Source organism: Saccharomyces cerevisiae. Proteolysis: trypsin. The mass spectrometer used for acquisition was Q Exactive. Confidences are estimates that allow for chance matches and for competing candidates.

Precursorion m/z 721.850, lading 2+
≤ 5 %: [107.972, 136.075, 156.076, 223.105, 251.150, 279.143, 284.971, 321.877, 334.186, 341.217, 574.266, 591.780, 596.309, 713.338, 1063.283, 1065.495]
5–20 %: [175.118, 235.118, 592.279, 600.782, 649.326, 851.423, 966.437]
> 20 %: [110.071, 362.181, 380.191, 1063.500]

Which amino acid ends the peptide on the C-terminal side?
Arginine, symbol R.

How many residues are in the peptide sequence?
Its length is 12 residues.

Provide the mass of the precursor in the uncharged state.
That works out to 1441.685 Da: (m/z − 1.00728) × 2.

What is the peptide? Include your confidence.
1. EIHPDTTPVYDR [confident]

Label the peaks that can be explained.
1063.500 y9, 110.071 imm. H, 380.191 b3, 362.181 b3-H2O, 851.423 y7, 175.118 y1, 600.782 y10 2+, 649.326 y5, 235.118 int. HP, 713.338 p-NH3 2+, 136.075 imm. Y, 591.780 y10-H2O 2+, 251.150 int. IH

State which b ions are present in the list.
b3.

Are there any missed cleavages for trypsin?
It has none.

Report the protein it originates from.
Phospholipid-transporting ATPase NEO1 (NEO1, P40527), residues 156 to 167.

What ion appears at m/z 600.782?
It is y10 2+ at m/z 600.782: the last 10 residues (HPDTTPVYDR), charge 2+.